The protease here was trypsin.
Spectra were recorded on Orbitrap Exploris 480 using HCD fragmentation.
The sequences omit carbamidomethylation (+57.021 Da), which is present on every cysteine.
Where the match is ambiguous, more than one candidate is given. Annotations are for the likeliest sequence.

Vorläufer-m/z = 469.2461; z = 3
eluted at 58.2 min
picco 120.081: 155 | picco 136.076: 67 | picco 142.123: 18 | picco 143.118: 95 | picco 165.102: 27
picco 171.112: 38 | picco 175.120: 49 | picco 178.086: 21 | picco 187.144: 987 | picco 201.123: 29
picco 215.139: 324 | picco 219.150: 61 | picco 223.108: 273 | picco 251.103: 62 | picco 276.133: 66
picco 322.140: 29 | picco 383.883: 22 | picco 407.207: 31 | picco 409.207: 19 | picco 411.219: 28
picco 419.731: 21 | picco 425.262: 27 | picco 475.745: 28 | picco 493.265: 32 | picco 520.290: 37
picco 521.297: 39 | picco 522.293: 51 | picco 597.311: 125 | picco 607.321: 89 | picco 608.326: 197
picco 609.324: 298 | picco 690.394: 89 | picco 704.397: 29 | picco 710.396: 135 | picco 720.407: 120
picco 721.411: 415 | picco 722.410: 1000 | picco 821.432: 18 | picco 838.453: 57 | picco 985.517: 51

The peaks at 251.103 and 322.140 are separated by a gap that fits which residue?
That is a gap of 71.037, so it matches alanine (A) (residue mass 71.037).

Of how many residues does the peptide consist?
12 residues long.

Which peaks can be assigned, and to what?
y1 175.120 | y3 425.262 | y5 597.311 | y6 710.396 | y7 838.453 | y7++ 419.731 | y8 985.517 | y8++ 493.265 | b2 251.103 | b3 322.140 | y7-NH3 821.432 | y7-NH3++ 411.219 | a2 223.108 | imm F 120.081 | imm Y 136.076

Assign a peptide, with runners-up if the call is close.
1. SYAVFQLGDLHR (prob. 0.99)

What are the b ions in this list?
b2 and b3.

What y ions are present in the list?
y1, y3, y5, y6, y7 and y8.

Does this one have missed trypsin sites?
None present.